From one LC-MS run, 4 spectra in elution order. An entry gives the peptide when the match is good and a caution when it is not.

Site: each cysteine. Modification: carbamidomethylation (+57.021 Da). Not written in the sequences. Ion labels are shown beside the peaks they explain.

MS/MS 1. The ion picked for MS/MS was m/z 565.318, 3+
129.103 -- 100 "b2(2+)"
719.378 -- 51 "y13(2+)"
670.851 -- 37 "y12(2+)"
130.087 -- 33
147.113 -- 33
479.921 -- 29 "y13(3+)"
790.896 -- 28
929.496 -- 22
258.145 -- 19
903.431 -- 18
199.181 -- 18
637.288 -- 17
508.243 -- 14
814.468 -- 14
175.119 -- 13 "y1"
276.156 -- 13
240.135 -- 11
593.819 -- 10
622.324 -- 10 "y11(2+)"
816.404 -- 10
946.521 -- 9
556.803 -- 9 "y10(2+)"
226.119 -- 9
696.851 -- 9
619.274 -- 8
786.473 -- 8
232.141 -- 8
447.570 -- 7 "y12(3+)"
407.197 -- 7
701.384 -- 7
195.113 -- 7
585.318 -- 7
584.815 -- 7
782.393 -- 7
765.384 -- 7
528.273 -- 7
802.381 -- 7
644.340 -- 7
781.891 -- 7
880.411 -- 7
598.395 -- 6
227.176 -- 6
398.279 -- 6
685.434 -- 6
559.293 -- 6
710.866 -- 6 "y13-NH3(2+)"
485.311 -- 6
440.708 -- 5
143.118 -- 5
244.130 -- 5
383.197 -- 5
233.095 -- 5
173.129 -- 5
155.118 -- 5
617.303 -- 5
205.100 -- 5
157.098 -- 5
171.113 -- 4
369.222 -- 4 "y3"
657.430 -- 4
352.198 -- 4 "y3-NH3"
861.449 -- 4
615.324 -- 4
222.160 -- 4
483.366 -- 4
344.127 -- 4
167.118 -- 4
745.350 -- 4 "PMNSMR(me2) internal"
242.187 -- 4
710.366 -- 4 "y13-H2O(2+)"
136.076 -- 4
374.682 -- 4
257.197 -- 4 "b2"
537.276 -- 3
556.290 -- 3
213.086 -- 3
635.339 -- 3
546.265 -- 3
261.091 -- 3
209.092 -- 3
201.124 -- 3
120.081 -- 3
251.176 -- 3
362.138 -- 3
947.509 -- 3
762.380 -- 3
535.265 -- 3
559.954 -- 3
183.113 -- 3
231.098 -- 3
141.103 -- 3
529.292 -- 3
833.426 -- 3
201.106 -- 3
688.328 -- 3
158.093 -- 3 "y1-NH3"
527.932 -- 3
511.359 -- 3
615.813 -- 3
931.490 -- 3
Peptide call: KKPPMNSMR(me2)GGLPPR, outside chance

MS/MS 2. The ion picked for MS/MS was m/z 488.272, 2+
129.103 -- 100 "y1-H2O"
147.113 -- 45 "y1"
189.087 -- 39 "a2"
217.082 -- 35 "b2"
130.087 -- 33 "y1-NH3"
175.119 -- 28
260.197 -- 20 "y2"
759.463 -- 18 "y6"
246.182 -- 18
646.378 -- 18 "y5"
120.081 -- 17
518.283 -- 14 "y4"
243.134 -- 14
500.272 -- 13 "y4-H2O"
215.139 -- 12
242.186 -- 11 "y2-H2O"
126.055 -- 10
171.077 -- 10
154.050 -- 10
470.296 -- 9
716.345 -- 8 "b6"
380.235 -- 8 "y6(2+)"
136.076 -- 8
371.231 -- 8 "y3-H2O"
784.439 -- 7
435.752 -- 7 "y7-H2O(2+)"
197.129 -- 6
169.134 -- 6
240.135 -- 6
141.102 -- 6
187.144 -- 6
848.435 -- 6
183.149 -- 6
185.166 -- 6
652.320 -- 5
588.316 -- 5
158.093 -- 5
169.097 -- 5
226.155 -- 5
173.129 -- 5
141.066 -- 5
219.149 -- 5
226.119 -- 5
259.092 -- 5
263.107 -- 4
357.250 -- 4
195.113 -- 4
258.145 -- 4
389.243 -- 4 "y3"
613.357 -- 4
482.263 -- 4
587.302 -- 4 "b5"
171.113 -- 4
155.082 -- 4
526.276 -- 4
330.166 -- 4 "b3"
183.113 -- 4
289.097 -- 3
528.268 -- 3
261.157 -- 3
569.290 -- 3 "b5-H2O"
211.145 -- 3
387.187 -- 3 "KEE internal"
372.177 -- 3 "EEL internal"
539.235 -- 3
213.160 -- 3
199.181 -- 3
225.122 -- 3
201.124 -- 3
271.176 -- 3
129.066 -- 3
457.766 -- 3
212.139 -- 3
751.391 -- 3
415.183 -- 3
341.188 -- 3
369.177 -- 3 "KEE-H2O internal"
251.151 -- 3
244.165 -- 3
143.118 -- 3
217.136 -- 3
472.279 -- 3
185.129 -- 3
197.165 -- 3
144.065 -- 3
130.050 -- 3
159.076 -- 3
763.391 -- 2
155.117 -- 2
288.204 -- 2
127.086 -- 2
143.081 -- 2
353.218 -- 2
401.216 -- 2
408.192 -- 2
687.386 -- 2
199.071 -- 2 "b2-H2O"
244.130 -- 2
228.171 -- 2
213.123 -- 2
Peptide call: SELKEELK, secure
Modifications: none | Share of listed intensity explained: 51% | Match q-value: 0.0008

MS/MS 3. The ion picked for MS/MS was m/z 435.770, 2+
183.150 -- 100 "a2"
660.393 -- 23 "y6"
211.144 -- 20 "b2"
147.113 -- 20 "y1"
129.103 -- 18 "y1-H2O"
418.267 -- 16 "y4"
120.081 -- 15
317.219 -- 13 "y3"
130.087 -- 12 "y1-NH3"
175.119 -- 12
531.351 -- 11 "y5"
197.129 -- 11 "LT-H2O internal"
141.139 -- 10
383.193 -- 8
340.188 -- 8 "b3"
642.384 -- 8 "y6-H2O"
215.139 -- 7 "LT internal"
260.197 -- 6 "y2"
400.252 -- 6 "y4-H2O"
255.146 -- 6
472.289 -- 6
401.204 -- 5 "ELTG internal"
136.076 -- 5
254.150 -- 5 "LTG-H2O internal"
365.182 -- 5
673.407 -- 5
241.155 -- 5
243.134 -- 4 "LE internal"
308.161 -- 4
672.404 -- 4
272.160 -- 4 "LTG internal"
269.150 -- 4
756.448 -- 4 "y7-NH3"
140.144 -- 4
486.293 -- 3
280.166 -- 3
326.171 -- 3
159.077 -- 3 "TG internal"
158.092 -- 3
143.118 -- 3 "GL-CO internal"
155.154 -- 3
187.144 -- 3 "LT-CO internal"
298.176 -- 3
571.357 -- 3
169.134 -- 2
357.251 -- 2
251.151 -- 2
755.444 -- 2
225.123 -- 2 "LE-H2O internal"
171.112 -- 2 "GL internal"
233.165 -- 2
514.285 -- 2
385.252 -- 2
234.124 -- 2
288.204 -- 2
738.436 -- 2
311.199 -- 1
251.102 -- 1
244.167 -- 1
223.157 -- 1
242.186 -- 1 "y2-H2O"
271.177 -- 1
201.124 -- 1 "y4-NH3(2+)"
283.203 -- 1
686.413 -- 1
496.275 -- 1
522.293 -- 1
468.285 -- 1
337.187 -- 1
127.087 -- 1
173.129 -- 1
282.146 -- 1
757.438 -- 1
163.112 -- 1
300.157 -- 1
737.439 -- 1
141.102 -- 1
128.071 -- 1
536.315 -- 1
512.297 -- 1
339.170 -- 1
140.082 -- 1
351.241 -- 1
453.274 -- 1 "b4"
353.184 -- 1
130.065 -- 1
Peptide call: (+26)-ALELTGLK, probable
Modifications: an acetaldehyde adduct on the N-terminus | Share of listed intensity explained: 66% | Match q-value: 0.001 | Protein: Nucleolin (NCL, P19338) | Protein positions: 363-370 | Organism: Homo sapiens

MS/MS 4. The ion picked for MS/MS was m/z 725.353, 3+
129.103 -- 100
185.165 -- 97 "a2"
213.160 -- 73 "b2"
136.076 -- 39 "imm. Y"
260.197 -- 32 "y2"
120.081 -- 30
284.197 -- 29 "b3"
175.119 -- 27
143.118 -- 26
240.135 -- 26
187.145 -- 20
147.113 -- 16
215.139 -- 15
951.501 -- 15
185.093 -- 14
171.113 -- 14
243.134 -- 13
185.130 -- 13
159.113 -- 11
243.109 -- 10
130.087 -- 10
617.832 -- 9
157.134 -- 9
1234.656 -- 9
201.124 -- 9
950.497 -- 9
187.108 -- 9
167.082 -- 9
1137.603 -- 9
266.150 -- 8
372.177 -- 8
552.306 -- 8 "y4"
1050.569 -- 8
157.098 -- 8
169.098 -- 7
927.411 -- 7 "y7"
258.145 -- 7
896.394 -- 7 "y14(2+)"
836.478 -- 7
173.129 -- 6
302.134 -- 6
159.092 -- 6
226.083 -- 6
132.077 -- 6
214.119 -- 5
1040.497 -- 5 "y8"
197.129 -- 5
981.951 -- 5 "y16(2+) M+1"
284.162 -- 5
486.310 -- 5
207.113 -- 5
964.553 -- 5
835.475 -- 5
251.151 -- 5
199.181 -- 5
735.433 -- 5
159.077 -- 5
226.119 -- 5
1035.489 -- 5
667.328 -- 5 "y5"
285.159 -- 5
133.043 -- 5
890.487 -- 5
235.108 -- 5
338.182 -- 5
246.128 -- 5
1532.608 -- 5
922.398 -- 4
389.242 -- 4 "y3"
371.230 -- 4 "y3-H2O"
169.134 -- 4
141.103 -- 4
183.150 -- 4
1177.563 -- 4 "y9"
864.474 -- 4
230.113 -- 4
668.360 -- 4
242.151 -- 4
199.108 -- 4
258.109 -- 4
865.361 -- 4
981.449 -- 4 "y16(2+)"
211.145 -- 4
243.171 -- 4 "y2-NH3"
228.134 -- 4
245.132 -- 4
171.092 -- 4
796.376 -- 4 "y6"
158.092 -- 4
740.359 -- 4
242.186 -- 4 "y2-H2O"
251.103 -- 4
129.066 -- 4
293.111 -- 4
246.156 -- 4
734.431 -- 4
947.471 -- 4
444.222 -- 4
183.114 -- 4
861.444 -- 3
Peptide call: VLAVNQENEHLMEDYEKL, secure
Modifications: none | Share of listed intensity explained: 32% | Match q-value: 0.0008 | Protein: Alpha-actinin-4 (ACTN4, O43707) | Protein positions: 284-301 | Organism: Homo sapiens

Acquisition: In terms of species, the sample is from Homo sapiens. Conditions of this sample: strain: Panc-1; material: pancreatic ductal adenocarcinoma cells; treatment: pull-down with bait Flag-PAI-1; extract: anti-Flag immunoprecipitate. The peptides result from digestion with trypsin. The measurements used Q Exactive Plus as the mass spectrometer and HCD for fragmentation.